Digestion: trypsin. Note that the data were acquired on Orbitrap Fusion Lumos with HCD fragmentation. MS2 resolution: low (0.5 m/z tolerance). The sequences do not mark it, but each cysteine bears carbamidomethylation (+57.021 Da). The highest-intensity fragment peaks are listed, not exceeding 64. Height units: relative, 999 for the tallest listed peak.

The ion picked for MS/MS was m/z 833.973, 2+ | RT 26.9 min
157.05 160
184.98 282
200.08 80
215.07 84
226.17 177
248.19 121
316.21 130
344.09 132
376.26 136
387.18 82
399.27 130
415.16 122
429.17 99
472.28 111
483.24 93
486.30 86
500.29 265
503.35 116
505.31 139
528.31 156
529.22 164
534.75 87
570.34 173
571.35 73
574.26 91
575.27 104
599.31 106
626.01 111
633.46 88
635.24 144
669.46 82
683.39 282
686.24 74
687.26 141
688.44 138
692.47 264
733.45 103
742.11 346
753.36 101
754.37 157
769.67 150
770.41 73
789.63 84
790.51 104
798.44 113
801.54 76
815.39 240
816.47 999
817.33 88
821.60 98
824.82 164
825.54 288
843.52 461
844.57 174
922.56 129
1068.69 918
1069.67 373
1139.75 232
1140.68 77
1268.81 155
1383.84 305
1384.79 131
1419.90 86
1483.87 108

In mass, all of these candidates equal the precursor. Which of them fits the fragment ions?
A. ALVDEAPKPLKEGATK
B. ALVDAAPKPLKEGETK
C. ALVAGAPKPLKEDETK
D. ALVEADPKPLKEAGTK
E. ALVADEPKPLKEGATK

Candidate A, ALVDEAPKPLKEGATK. For the b and y ions, the match counts are 22 for A, 11 for B, 8 for C, 16 for D and 16 for E.

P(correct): 0.99
Fragment annotation:
1068.69 y10
843.52 y8
1069.67 y10 M+1
742.11 y14²⁺
1383.84 y13
500.29 a5
692.47 y13²⁺
1139.75 y11
844.57 y8 M+1
570.34 y11²⁺
824.82 precursor-H2O²⁺
528.31 b5
1268.81 y12
505.31 y5
376.26 y4
1384.79 y13 M+1
399.27 b4
248.19 y2
798.44 y15²⁺
599.31 b6
633.46 y6
486.30 y9²⁺
1419.90 b14
1140.68 y11 M+1